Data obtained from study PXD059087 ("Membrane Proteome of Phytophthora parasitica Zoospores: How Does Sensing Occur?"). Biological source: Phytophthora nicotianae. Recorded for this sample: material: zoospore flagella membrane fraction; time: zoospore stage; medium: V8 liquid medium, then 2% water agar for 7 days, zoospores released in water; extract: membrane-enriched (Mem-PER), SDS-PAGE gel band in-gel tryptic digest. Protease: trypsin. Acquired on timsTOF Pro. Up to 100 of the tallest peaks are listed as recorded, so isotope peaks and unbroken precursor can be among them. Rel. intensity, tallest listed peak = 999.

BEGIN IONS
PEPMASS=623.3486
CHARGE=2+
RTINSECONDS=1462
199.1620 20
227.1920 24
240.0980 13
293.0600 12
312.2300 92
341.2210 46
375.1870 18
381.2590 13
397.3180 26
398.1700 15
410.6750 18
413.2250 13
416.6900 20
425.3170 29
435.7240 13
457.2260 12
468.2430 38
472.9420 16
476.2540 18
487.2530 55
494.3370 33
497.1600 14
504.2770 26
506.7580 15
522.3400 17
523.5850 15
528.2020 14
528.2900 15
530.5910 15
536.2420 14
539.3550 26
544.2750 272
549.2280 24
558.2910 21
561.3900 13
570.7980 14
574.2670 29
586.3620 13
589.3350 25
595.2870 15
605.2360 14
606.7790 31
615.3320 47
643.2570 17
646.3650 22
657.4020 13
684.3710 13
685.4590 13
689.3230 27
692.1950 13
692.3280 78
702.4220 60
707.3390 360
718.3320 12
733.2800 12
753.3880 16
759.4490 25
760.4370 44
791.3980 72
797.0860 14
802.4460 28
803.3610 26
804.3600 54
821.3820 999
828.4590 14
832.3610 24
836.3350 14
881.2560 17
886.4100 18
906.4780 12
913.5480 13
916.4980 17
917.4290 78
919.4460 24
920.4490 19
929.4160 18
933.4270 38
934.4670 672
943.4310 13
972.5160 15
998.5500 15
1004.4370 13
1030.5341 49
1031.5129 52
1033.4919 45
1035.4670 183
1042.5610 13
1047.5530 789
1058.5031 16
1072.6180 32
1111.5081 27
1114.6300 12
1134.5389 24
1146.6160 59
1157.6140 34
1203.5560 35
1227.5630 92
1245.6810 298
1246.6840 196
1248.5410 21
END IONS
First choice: VVLINYGPDAGK
Probability: 99%
Theoretical neutral mass: 1244.6765 Da | Cleavages seen: 8 of 11 | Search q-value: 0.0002 | Protein match: 60S ribosomal protein L14-2 (AM587_10013705, W2FP08) | Organism: Phytophthora nicotianae
Fragment ions:
312.2300,b3
341.2210,int(LIN)
397.3180,a4
425.3170,b4
487.2530,y5
539.3550,b5
544.2750,y6
689.3230,y7-H2O
702.4220,b6
707.3390,y7
759.4490,b7
804.3600,y8-NH3
821.3820,y8
934.4670,y9
1030.5341,y10-NH3
1042.5610,b10
1047.5530,y10
1146.6160,y11
1245.6810,precursor
1246.6840,precursor M+1